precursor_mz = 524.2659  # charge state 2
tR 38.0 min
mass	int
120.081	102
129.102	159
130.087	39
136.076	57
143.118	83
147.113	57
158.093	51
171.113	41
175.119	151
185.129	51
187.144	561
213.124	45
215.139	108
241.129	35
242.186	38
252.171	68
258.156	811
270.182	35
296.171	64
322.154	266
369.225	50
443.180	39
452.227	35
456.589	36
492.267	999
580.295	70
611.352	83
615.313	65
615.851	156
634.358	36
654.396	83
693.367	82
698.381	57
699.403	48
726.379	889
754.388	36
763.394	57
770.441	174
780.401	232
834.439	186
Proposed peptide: (fo)-ALRLEDM(ox)R (80%)
Measured neutral mass: 1046.517 Da
Fragment matches: y1 +R at 175.119 | y2 +M(ox) at 322.154 | b2 +(fo)-AL at 213.124 | b3 +R at 369.225 | b5 +LE at 611.352 | b6 +D at 726.379 | y1-NH3 at 158.093 | y2-CH4SO at 258.156 | y5-CH4SO at 615.313 | a2 at 185.129 | a6 at 698.381 | parent-CH4SO^2 at 492.267

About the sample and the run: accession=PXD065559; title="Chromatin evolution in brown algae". Experimental condition: organism: Undaria pinnatifida; medium: Provasoli enriched seawater; extract: acid-extracted histones, in-gel trypsin digest; method: Orbitrap Astral, data-dependent acquisition. enzyme=trypsin. Fragmentation = HCD.